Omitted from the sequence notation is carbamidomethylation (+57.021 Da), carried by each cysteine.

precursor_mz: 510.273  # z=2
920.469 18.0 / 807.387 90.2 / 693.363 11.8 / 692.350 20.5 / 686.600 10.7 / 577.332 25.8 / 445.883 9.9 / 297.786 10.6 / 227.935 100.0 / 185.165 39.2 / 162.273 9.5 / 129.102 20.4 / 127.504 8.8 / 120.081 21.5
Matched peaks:
m/z 577.332: y5
m/z 692.350: y6 +D
m/z 807.387: y7 +D
m/z 920.469: y8 +I
m/z 185.165: a2
Peptide call: VIDDTSITR (confidence 99%)
Modifications: none
Theoretical neutral mass: 1018.5295 Da
Matched intensity: 49%
Measured neutral mass: 1018.531 Da
Residues whose order the peaks leave open: T5-R9

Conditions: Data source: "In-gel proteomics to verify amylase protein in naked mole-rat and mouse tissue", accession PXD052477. Species listed for the study: Mus musculus and Heterocephalus glaber. Experimental condition: extract: in-gel tryptic digest. enzyme=trypsin. For these measurements the instrument was Orbitrap Exploris 480 and fragmentation was done by HCD.